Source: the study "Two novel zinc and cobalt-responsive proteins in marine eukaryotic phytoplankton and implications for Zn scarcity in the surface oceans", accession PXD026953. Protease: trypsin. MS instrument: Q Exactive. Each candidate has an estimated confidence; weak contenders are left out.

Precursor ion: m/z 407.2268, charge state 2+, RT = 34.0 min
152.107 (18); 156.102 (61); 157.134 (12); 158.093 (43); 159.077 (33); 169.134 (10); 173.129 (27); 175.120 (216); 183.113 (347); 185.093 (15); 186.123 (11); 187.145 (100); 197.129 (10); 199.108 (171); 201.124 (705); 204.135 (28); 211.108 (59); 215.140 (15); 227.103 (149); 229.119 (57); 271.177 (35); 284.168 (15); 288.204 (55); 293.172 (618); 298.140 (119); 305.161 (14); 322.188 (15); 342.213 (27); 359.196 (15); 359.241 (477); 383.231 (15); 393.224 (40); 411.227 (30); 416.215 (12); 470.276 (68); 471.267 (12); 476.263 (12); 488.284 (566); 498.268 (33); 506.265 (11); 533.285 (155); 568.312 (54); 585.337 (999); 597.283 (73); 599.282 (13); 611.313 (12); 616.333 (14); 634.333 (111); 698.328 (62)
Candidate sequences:
1. DIPEAIR (weak, 50%)
2. DLPEALR (weak, 50%)
Observed mass: 812.439 Da
Assignments (first sequence): y1-NH3 at 158.093, y1 at 175.120, PE-CO internal at 199.108, a2 at 201.124, b2-H2O at 211.108, PE internal at 227.103, b2 at 229.119, y2-NH3 at 271.177, y5-H2O++ at 284.168, y2 at 288.204, y5++ at 293.172, PEA internal at 298.140, y3-NH3 at 342.213, y3 at 359.241, IPEA internal at 411.227, y4-H2O at 470.276, y4 at 488.284, y5-NH3 at 568.312, y5 at 585.337